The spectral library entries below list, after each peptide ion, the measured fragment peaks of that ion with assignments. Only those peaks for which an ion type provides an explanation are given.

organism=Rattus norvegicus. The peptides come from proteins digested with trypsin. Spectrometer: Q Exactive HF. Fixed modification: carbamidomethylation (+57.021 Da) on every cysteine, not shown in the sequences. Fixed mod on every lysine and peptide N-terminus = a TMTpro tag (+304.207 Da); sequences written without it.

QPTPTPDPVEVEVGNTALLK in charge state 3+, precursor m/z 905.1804
(169.1334 123) [int. PV-CO], (197.1283 90) [int. PV], (201.1232 55) [int. VE-CO], (213.0868 73) [int. PD], (216.0977 59) [int. NT], (229.1181 93) [int. VE],
(273.1192 47) [int. GNT], (305.2142 80) [intact tag], (310.1396 47) [int. PDP], (326.1714 262) [int. PVE], (409.2083 108) [int. PDPV], (411.1876 76) [int. PTPD],
(425.2388 78) [int. PVEV], (433.2727 551) [b1], (451.3196 746) [y1], (538.2507 228) [int. PDPVE], (554.2825 86) [int. PVEVE], (564.4039 596) [y2],
(603.3785 45) [a3], (631.3734 641) [b3], (637.3190 70) [int. PDPVEV], (677.4880 426) [y3], (748.5253 370) [y4], (801.4798 52) [a5],
(811.4617 107) [b5-H2O], (829.4736 999) [b5], (849.5722 135) [y5], (963.6154 111) [y6], (1003.6116 100) [y7-NH3], (1020.6374 324) [y7],
(1023.5422 133) [b7-H2O], (1041.5533 833) [b7], (1119.7052 87) [y8], (1120.5956 45) [b8-H2O], (1138.6061 216) [b8], (1219.6631 90) [b9-H2O],
(1237.6761 291) [b9], (1248.7509 53) [y9], (1348.7061 125) [b10-H2O], (1366.7173 394) [b10], (1465.7861 190) [b11], (1594.8289 125) [b12]
P(correct): 0.99

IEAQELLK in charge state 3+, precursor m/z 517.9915
(200.1028 78) [int. AQ], (258.1083 54) [int. QE], (305.2143 118) [intact tag], (329.1456 21) [int. EAQ], (390.3033 64) [a1], (418.2982 293) [b1],
(451.3196 999) [y1], (547.3407 755) [b2], (564.4036 728) [y2], (590.3825 54) [a3], (600.3676 47) [b3-H2O], (618.3776 645) [b3],
(677.4877 166) [y3], (718.4415 72) [a4], (746.4377 496) [b4], (788.5203 22) [y4-H2O], (806.5301 78) [y4], (847.4839 90) [a5],
(858.4518 58) [b5-NH3], (875.4785 716) [b5], (988.5624 72) [b6]
P(correct): 0.99

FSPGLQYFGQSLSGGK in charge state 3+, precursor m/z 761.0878
(120.0807 283) [immonium F], (136.0756 359) [immonium Y], (173.1283 48) [int. SL-CO], (186.0871 36) [int. GQ], (198.0871 37) [int. QS-H2O], (201.1232 35) [int. SL],
(205.0970 31) [int. FG], (216.0978 39) [int. QS], (242.1498 35) [int. LQ], (255.1088 68) [int. GQS-H2O], (273.1187 51) [int. GQS], (283.1440 74) [int. YF-CO],
(292.1292 29) [int. QY], (299.1713 38) [int. GLQ], (305.2144 67) [intact tag], (311.1397 61) [int. YF], (333.1557 48) [int. FGQ], (396.2240 85) [int. PGLQ],
(420.1876 27) [int. FGQS], (424.2878 26) [a1], (451.3196 193) [y1], (452.2828 177) [b1], (496.2196 24) [int. QYFG], (508.3412 209) [y2],
(521.3046 60) [b2-H2O], (539.3150 402) [b2], (565.3627 520) [y3], (634.3849 35) [y4-H2O], (652.3950 884) [y4], (693.3890 691) [b4],
(765.4785 241) [y5], (778.4781 150) [a5], (806.4728 685) [b5], (834.5008 38) [y6-H2O], (852.5106 245) [y6], (906.5367 71) [a6],
(934.5313 999) [b6], (980.5699 26) [y7], (1037.5909 119) [y8], (1069.6002 99) [a7], (1097.5952 571) [b7], (1184.6600 39) [y9],
(1216.6687 46) [a8], (1244.6639 147) [b8], (1301.6857 101) [b9], (1498.7659 34) [b11-H2O]
P(correct): 0.99

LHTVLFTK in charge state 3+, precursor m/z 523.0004
(110.0712 489) [immonium H], (120.0807 136) [immonium F], (173.1284 56) [int. TV-CO], (201.1233 45) [int. TV], (221.1034 20) [int. HT-H2O], (233.1650 32) [int. LF-CO],
(239.1140 17) [int. HT], (261.1595 15) [int. LF], (305.2144 101) [intact tag], (390.3038 87) [a1], (418.2985 578) [b1], (425.7766 16) [b5-H2O^2+],
(426.2786 17) [b5-H2O^2+ isotope], (451.3198 315) [y1], (527.3624 197) [a2], (534.3575 21) [y2-H2O], (552.3676 481) [y2], (555.3572 824) [b2],
(628.4102 149) [a3], (638.3944 999) [b3-H2O], (656.4048 894) [b3], (681.4250 54) [y3-H2O], (699.4361 485) [y3], (727.4781 174) [a4],
(737.4627 246) [b4-H2O], (755.4731 225) [b4], (794.5092 34) [y4-H2O], (812.5198 289) [y4], (840.5612 16) [a5], (868.5571 81) [b5],
(911.5874 46) [y5]
P(correct): 0.99

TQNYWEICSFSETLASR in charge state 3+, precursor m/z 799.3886
(120.0807 145) [immonium F], (136.0757 362) [immonium Y], (159.0916 615) [immonium W], (175.1189 127) [y1], (215.1390 34) [int. TL], (262.1509 77) [y2],
(316.1294 91) [int. WE], (333.1881 89) [y3], (406.2620 98) [b1], (446.2718 55) [y4], (534.3207 172) [b2], (547.3198 151) [y5],
(620.3679 44) [a3], (648.3636 615) [b3], (676.3625 123) [y6], (763.3942 342) [y7], (783.4316 253) [a4], (811.4266 999) [b4],
(910.4624 286) [y8], (969.5076 87) [a5], (997.4959 754) [y9], (997.5062 120) [b5], (1098.5521 41) [a6], (1109.5206 35) [b6-NH3],
(1126.5490 534) [b6], (1139.5107 92) [y10-H2O], (1157.5254 650) [y10], (1239.6324 93) [b7], (1270.6101 305) [y11], (1399.6531 218) [b8],
(1585.7334 60) [y13]
P(correct): 0.99

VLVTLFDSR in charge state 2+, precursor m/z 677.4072
(120.0806 80) [immonium F], (158.0922 51) [y1-NH3], (175.1187 129) [y1], (245.1241 59) [y2-NH3], (262.1507 893) [y2], (305.2141 70) [intact tag],
(376.2875 79) [a1], (404.2824 196) [b1], (507.2191 25) [y4-NH3], (517.3663 147) [b2], (616.4346 135) [b3], (699.4725 54) [b4-H2O],
(717.4825 137) [b4], (738.3776 53) [y6], (812.5551 39) [b5-H2O], (830.5662 69) [b5], (837.4454 62) [y7], (950.5300 164) [y8],
(1092.6619 161) [b7], (1353.8047 999) [precursor]
P(correct): 0.99